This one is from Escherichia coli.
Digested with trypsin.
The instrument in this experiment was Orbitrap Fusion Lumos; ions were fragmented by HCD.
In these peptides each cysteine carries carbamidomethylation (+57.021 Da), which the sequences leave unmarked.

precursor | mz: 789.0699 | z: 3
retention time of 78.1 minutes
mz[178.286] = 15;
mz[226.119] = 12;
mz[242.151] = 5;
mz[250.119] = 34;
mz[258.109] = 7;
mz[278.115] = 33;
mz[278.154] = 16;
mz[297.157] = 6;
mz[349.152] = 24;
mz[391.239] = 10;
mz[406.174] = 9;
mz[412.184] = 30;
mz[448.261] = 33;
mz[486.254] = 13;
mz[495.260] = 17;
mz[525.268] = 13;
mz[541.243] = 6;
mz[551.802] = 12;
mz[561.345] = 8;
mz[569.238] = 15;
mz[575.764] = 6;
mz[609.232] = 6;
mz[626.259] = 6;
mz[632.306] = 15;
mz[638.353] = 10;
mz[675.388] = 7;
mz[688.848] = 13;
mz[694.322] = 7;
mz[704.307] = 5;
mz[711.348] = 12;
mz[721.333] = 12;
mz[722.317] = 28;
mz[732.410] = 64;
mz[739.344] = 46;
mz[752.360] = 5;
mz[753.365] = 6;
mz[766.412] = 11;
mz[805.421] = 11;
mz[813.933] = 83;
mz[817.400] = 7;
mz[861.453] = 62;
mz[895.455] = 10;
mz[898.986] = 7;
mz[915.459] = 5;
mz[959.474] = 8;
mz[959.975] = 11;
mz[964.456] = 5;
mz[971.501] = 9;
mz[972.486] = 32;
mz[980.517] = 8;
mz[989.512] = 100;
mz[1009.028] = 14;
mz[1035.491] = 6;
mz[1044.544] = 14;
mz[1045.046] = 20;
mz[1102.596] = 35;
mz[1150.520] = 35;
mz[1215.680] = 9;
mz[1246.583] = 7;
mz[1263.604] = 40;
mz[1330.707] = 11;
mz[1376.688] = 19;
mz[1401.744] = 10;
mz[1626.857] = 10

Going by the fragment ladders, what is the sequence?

The uncharged mass of the precursor at m/z 789.0699 (3+) is 2364.188 Da.

y series, C-terminal end first, starting from the mass of water plus a proton (19.018):
y2 278.154: +259.136 = a mass that would fit K + M
y3 391.239: +113.085 = L/I
y4 448.261: +57.022 = G
y5 561.345: +113.084 = L/I
y6 675.388: +114.043 = N
y7 732.410: +57.022 = G
y8 861.453: +129.043 = E
y9 989.512: +128.059 = Q
y10 1102.596: +113.084 = L/I
y11 1215.680: +113.084 = L/I
y12 1330.707: +115.027 = D
y13 1401.744: +71.037 = A
y15 1626.857: +225.113 = a mass that would fit P + Q
Intact peptide (MH+) less the final y ion: 738.34 = a gap of unknown composition

Here is the b series, read from the N-terminus and starting from a proton (1.007):
b2 278.115: +277.108 = a mass that would fit N + Y
b3 349.152: +71.037 = A
b4 406.174: +57.022 = G
b5 569.238: +163.064 = Y
b6 626.259: +57.021 = G
b7 739.344: +113.085 = L/I
b9 964.456: +225.112 = a mass that would fit P + Q
b10 1035.491: +71.035 = A
b11 1150.520: +115.029 = D
b12 1263.604: +113.084 = L/I
b13 1376.688: +113.084 = L/I

Together the steps give [277.108]AGYGL[225.112]ADLLQEGNLGL[259.136], with each open stretch written as its mass. Each L may be isoleucine.

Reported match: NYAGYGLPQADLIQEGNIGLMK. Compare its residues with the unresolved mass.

277.108 = NY (calculated 277.106)
225.112 = PQ (calculated 225.111)
259.136 = MK (calculated 259.135)
Total: 2364.178 Da calculated, 2364.188 Da from the precursor.

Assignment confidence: confident
Peak assignments:
* 989.512 = y9
* 813.933 = y15++
* 732.410 = y7
* 861.453 = y8
* 739.344 = b7
* 1263.604 = b12
* 1150.520 = b11
* 1102.596 = y10
* 250.119 = a2
* 278.115 = b2
* 448.261 = y4
* 972.486 = y9-NH3
* 412.184 = int(PQAD)
* 722.317 = b7-NH3
* 349.152 = b3
* 1045.046 = y20++ isotope
* 1376.688 = b13
* 495.260 = y9++
* 278.154 = y2
* 569.238 = b5
* 1044.544 = y20++
* 1009.028 = y19++
* 525.268 = int(PQADL)
* 486.254 = y9-H2O++
* 711.348 = a7
* 721.333 = b7-H2O
* 226.119 = int(PQ)
* 551.802 = y10++
* 805.421 = y15-NH3++
* 1330.707 = y12
* 1626.857 = y15
* 638.353 = int(PQADLI)
* 391.239 = y3
* 1401.744 = y13
* 971.501 = y9-H2O
* 406.174 = b4
* 1215.680 = y11
* 561.345 = y5
* 980.517 = y18++
* 898.986 = y17++
* 258.109 = int(QE)
* 675.388 = y6
* 1246.583 = b12-NH3
* 609.232 = b6-NH3
* 297.157 = int(PQA)
* 541.243 = a5
* 1035.491 = b10
* 626.259 = b6
* 242.151 = int(IQ)
* 964.456 = b9